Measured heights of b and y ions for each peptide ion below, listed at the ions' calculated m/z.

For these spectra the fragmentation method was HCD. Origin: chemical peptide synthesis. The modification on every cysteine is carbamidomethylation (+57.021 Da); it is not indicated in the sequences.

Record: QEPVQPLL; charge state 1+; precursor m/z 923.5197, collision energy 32
342.2387 : 100 (y3) / 666.4185 : 69 (y6) / 582.2882 : 49 (b5) / 245.1860 : 45 (y2)
258.1085 : 43 (b2) / 454.2296 : 42 (b4) / 470.2973 : 38 (y4) / 355.1612 : 26 (b3)

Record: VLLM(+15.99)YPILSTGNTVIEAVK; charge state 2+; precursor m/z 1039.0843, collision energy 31
1441.8260 : 100 (y14) / 1118.6052 : 44 (y11) / 326.2438 : 41 (b3) / 473.2792 : 41 (b4)
213.1598 : 31 (b2) / 1231.6892 : 27 (y12) / 1604.8894 : 19 (y15) / 721.4167 : 18 (y14++)
1031.5731 : 17 (y10) / 559.3450 : 16 (y5) / 930.5255 : 16 (y9) / 636.3425 : 13 (b5)
147.1128 : 9 (y1) / 446.2609 : 9 (y4) / 1344.7733 : 9 (y13) / 317.2183 : 8 (y3)
802.9484 : 7 (y15++) / 759.4611 : 6 (y7) / 246.1812 : 5 (y2) / 658.4134 : 5 (y6)

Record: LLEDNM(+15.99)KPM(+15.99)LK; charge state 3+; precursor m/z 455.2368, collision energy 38
504.2850 : 100 (y4) / 147.1128 : 33 (y1) / 260.1969 : 22 (y2) / 632.3800 : 20 (y5)
227.1754 : 13 (b2) / 407.2323 : 11 (y3) / 447.2328 : 6 (y7++) / 504.7463 : 6 (y8++)
390.2113 : 4 (y6++) / 779.4154 : 4 (y6) / 1008.4853 : 4 (y8) / 569.2676 : 3 (y9++)
732.3232 : 3 (b6) / 893.4583 : 3 (y7) / 479.2391 : 2 (b8++) / 625.8096 : 2 (y10++)

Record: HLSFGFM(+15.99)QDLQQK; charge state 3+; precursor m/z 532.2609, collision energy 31
689.3406 : 100 (b6) / 542.2722 : 74 (b5) / 147.1128 : 52 (y1) / 631.3409 : 41 (y5)
759.3995 : 40 (y6) / 251.1503 : 31 (b2) / 516.3140 : 30 (y4) / 275.1714 : 26 (y2)
453.7211 : 17 (y7++) / 836.3760 : 16 (b7) / 403.2299 : 11 (y3) / 418.6916 : 11 (b7++)
906.4349 : 11 (y7) / 485.2507 : 8 (b4) / 1079.4615 : 7 (b9) / 338.1823 : 6 (b3)
540.2344 : 5 (b9++) / 345.1739 : 4 (b6++)

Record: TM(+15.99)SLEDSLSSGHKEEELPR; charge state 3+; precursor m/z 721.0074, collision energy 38
249.0903 : 100 (b2) / 772.3835 : 93 (y6) / 900.4785 : 75 (y7) / 1268.6229 : 68 (y11)
175.1190 : 59 (y1) / 792.3867 : 56 (y14++) / 634.8151 : 53 (y11++) / 734.8732 : 53 (y13++)
272.1717 : 49 (y2) / 1181.5909 : 49 (y10) / 643.3409 : 48 (y5) / 1094.5588 : 48 (y9)
856.9080 : 46 (y15++) / 385.2558 : 45 (y3) / 514.2984 : 42 (y4) / 956.9660 : 36 (y17++)
1037.5375 : 35 (y8) / 519.2723 : 33 (y8++) / 913.4500 : 33 (y16++) / 336.1224 : 32 (b3)
591.2991 : 23 (y10++) / 691.3572 : 19 (y12++) / 980.4241 : 12 (b9) / 1381.7070 : 9 (y12)
547.7831 : 7 (y9++) / 1583.7660 : 5 (y14)

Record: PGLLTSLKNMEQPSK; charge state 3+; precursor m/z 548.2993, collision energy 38
331.1976 : 100 (y3) / 155.0815 : 72 (b2) / 268.1656 : 55 (b3) / 833.3822 : 34 (y7)
147.1128 : 29 (y1) / 234.1448 : 27 (y2) / 719.3392 : 16 (y6) / 961.4772 : 15 (y8)
588.2988 : 12 (y5) / 381.2496 : 11 (b4) / 459.2562 : 9 (y4) / 631.8241 : 9 (y11++)
481.2422 : 7 (y8++) / 773.4189 : 7 (y14++) / 1161.5933 : 7 (y10) / 1262.6409 : 7 (y11)
688.3661 : 6 (y12++) / 569.3293 : 5 (b6) / 581.3002 : 4 (y10++) / 1074.5612 : 4 (y9)
482.2973 : 3 (b5) / 528.2995 : 3 (b10++) / 462.7793 : 2 (b9++) / 537.7842 : 2 (y9++)
592.8208 : 2 (b11++) / 682.4134 : 2 (b7) / 744.9081 : 2 (y13++)

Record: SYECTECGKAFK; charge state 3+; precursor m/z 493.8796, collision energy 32
550.7468 : 100 (y9++) / 710.3654 : 93 (y6) / 940.4557 : 80 (y8) / 251.1026 : 73 (b2)
147.1128 : 67 (y1) / 615.2681 : 60 (y10++) / 839.4080 : 60 (y7) / 550.3348 : 53 (y5)
294.1812 : 47 (y2) / 365.2183 : 47 (y3) / 470.7315 : 40 (y8++) / 355.6863 : 13 (y6++)
493.3133 : 13 (y4) / 420.2076 : 7 (y7++) / 1100.4863 : 7 (y9)

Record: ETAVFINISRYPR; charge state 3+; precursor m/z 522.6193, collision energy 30
583.3275 : 100 (y9++) / 668.3802 : 31 (y11++) / 509.7932 : 26 (y8++) / 632.8617 : 24 (y10++)
453.2512 : 9 (y7++) / 718.9041 : 4 (y12++) / 888.4825 : 3 (b8) / 231.0975 : 2 (b2)
661.3555 : 2 (b6) / 302.1347 : 1 (b3)